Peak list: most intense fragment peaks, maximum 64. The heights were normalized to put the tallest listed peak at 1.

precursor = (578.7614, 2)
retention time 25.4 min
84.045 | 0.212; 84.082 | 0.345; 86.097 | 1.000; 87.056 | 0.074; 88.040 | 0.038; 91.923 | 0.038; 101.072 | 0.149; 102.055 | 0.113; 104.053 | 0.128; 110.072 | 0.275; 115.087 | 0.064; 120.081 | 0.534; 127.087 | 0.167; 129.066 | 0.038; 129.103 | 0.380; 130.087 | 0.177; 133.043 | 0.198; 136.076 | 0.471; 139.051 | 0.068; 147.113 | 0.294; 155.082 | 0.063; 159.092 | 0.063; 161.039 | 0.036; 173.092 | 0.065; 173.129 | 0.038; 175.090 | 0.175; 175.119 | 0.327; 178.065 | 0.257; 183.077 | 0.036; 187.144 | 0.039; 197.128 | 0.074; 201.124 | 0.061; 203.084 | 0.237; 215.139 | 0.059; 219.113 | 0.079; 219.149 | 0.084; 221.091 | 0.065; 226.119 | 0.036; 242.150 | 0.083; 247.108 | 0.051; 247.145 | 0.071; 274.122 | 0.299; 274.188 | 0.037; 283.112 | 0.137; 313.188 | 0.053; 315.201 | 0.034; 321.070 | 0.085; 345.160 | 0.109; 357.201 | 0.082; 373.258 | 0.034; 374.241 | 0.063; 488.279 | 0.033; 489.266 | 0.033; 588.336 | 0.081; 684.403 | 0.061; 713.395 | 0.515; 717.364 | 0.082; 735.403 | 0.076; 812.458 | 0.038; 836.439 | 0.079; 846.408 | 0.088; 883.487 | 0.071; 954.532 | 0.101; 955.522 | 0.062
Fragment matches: 147.11 (y1 +K), 374.24 (y3 +NL), 489.27 (y4 +D), 588.34 (y5 +V), 735.40 (y6 +F), 321.07 (b2 +C(cam)C(cam)), 129.10 (y1-H2O), 130.09 (y1-NH3), 133.04 (a1), 84.08 (immonium K-NH3), 86.10 (immonium L/I), 87.06 (immonium N), 88.04 (immonium D), 120.08 (immonium F)
Peptide call: C(cam)C(cam)TFVDNLK
Confidence in the match: 0.99
Next best: nothing close
Matched intensity: 37%
Bonds covered: 6 of 8
Protein: DNA segment, Chr 17, human D6S56E 5 (D17H6S56E-5, A0ABJ3HKP8)
Residues: 544-552
Neutral mass: 1155.508 Da
Stretches of unproven order: N7-L8

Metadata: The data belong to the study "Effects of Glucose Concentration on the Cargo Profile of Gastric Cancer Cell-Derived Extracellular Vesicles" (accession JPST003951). Taxonomy: Mus musculus. Sample details: strain: GAN-KP gastric cancer cells; material: extracellular vesicles from conditioned medium. The digestion used trypsin. Instrument used: Q Exactive.